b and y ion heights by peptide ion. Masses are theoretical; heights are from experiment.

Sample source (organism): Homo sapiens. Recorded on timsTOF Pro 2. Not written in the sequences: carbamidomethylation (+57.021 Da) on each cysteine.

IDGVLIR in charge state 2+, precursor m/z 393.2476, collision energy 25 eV
```
557.377|100 [y5]
672.404|94 [y6]
500.355|33 [y4]
401.287|27 [y3]
288.203|18 [y2]
385.208|15 [b4]
498.292|11 [b5]
286.140|11 [b3]
229.118|7 [b2]
```

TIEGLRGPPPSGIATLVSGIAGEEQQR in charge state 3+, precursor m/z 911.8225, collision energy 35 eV
```
746.343|100 [y6]
780.941|99 [b16(2+)]
994.562|76 [b21(2+)]
906.976|54 [y18(2+)]
560.279|53 [y4]
461.261|51 [b9(2+)]
830.475|50 [b17(2+)]
817.380|50 [y7]
581.814|40 [b12(2+)]
303.178|38 [y2]
959.044|38 [b20(2+)]
673.875|37 [b14(2+)]
1074.517|36 [y10]
509.788|34 [b10(2+)]
1023.073|33 [b22(2+)]
729.881|33 [y14(2+)]
587.297|31 [y11(2+)]
873.991|30 [b18(2+)]
724.399|28 [b15(2+)]
987.485|28 [y9]
694.362|28 [y13(2+)]
930.464|28 [y8]
431.236|27 [y3]
689.321|27 [y5]
1087.594|27 [b23(2+)]
1346.743|23 [b14]
670.388|21 [b6]
1152.116|20 [b24(2+)]
638.356|18 [b13(2+)]
1173.586|18 [y11]
824.462|15 [b8]
1105.600|14 [b11]
902.502|14 [b19(2+)]
1260.164|13 [y25(2+)]
1387.718|12 [y13]
727.410|11 [b7]
1275.706|11 [b13]
537.762|9 [y10(2+)]
1286.670|9 [y12]
```

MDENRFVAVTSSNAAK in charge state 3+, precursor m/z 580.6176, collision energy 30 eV
```
678.342|100 [y7]
963.435|47 [b8]
777.410|45 [y8]
848.447|36 [y9]
577.294|32 [y6]
804.902|29 [y15(2+)]
682.868|25 [y13(2+)]
531.755|25 [b9(2+)]
892.398|24 [b7]
747.389|21 [y14(2+)]
446.703|20 [b7(2+)]
582.279|20 [b10(2+)]
490.262|19 [y5]
482.221|19 [b8(2+)]
793.330|19 [b6]
947.516|16 [y10]
389.209|15 [y8(2+)]
403.230|14 [y4]
1094.584|14 [y11]
289.187|13 [y3]
625.846|13 [y12(2+)]
669.311|12 [b12(2+)]
646.261|8 [b5]
1062.504|6 [b9]
```

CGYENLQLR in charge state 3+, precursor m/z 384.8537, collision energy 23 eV
```
510.165|100 [b4]
288.203|58 [y2]
468.251|55 [y7(2+)]
737.292|54 [b6]
416.262|52 [y3]
381.123|49 [b3]
643.389|42 [y5]
```

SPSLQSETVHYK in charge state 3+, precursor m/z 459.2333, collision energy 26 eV
```
496.246|100 [y8(2+)]
647.351|99 [y5]
546.303|76 [y4]
644.830|66 [y11(2+)]
447.235|56 [y3]
863.426|45 [y7]
776.394|32 [y6]
272.124|30 [b3]
596.304|26 [y10(2+)]
991.484|14 [y8]
```

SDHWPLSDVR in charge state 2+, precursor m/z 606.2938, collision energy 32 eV
```
526.204|100 [b4]
340.125|94 [b3]
686.383|94 [y6]
872.462|81 [y7]
589.330|45 [y5]
736.341|40 [b6]
938.400|37 [b8]
```

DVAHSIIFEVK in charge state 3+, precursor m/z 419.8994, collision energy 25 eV
```
522.298|100 [y9(2+)]
522.292|50 [y4]
510.231|48 [b5]
246.181|47 [y2]
312.161|45 [b6(2+)]
635.376|42 [y5]
571.832|42 [y10(2+)]
486.779|40 [y8(2+)]
423.199|33 [b4]
835.492|20 [y7]
883.467|19 [b8]
1012.510|19 [b9]
623.315|18 [b6]
375.224|17 [y3]
748.460|16 [y6]
```

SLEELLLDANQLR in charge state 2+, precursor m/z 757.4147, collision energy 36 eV
```
716.369|100 [y6]
829.453|66 [y7]
942.537|62 [y8]
601.342|41 [y5]
685.377|40 [b6]
572.293|39 [b5]
459.209|38 [b4]
798.461|20 [b7]
330.166|17 [b3]
1313.706|17 [y11]
530.305|15 [y4]
1184.663|14 [y10]
1055.621|13 [y9]
1339.710|13 [b12]
984.525|12 [b9]
288.203|12 [y2]
1226.626|7 [b11]
913.488|7 [b8]
416.262|6 [y3]
```

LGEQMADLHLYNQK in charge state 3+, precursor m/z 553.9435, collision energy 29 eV
```
773.870|100 [y13(2+)]
458.256|56 [y7(2+)]
515.769|55 [y8(2+)]
551.288|50 [y9(2+)]
995.461|34 [b9]
401.714|29 [y6(2+)]
745.359|27 [y12(2+)]
552.278|27 [y4]
680.838|26 [y11(2+)]
665.362|25 [y5]
745.319|23 [b7]
630.292|18 [b6]
616.808|16 [y10(2+)]
802.421|16 [y6]
554.776|16 [b10(2+)]
428.214|15 [b4]
1101.569|15 [y9]
389.214|14 [y3]
858.403|13 [b8]
693.330|12 [b12(2+)]
275.171|12 [y2]
1232.609|11 [y10]
559.254|11 [b5]
498.234|6 [b9(2+)]
915.505|6 [y7]
1030.532|3 [y8]
```

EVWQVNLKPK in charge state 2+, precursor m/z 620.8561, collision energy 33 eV
```
698.456|100 [y6]
826.515|65 [y7]
1012.594|62 [y8]
599.388|23 [y5]
642.325|10 [b5]
```

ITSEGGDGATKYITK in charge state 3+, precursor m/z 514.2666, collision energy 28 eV
```
663.830|100 [y13(2+)]
714.354|77 [y14(2+)]
555.793|34 [y11(2+)]
620.314|29 [y12(2+)]
215.139|19 [b2]
1110.579|17 [y11]
753.451|15 [y6]
524.308|14 [y4]
248.160|11 [y2]
1053.557|10 [y10]
441.258|10 [y8(2+)]
881.509|9 [y8]
377.229|9 [y6(2+)]
509.246|9 [b11(2+)]
498.772|9 [y9(2+)]
527.282|7 [y10(2+)]
488.235|7 [b5]
824.488|7 [y7]
361.245|6 [y3]
1180.548|6 [b12]
996.536|5 [y9]
717.305|5 [b8]
647.320|5 [b13(2+)]
431.214|4 [b4]
652.403|4 [y5]
1239.622|3 [y12]
302.171|3 [b3]
```

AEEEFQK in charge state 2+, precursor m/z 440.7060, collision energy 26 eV
```
680.325|100 [y5]
551.282|54 [y4]
809.368|35 [y6]
459.172|22 [b4]
422.240|19 [y3]
275.171|12 [y2]
330.130|10 [b3]
606.241|10 [b5]
```